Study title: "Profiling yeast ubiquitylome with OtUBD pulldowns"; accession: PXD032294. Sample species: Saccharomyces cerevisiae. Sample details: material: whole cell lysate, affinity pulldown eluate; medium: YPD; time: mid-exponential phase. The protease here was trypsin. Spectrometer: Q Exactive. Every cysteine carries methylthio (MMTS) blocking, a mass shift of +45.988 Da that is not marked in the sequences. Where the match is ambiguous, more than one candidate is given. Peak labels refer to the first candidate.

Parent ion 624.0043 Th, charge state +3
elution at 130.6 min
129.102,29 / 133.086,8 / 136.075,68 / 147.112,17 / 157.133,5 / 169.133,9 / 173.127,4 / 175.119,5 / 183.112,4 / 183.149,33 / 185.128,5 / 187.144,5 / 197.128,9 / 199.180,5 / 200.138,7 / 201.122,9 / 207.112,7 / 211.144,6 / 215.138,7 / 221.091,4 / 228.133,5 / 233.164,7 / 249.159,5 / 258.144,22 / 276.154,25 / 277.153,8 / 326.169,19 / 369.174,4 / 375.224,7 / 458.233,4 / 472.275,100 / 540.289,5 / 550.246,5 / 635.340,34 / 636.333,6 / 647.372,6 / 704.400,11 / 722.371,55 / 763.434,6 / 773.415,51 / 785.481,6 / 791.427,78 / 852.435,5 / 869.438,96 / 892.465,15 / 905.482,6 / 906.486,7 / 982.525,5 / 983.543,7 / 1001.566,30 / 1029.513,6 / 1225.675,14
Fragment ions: 147.112: y1 +K; 276.154: y2 +E; 375.224: y3 +V; 472.275: y4 +P; 635.340: y5 +Y; 722.371: y6 +S; 869.438: y7 +F; 982.525: y8 +I; 540.289: y9^2+ +P; 647.372: b5; 704.400: b6 +G; 791.427: b7 +S; 1001.566: b9 +PI; 129.102: y1-H2O; 258.144: y2-H2O; 773.415: b7-H2O; 983.543: b9-H2O; 763.434: a7; 169.133: internal PV-CO; 183.149: internal PI-CO; 197.128: internal PV; 211.144: internal PI; 249.159: internal LY-CO; 277.153: internal LY; 326.169: internal PVE; 136.075: Imm-Y
Call: KLYLEGSPIFSYPVEK (99%)
PTMs: none | Theoretical neutral mass: 1868.9924 Da | Error: -0.7 ppm | Backbone bonds with an ion: 11 of 15 | Protein match: 2-dehydropantoate 2-reductase (PAN5, P38787) | Species: Saccharomyces cerevisiae | Neutral mass: 1868.991 Da | Residues whose order the peaks leave open: K1-E5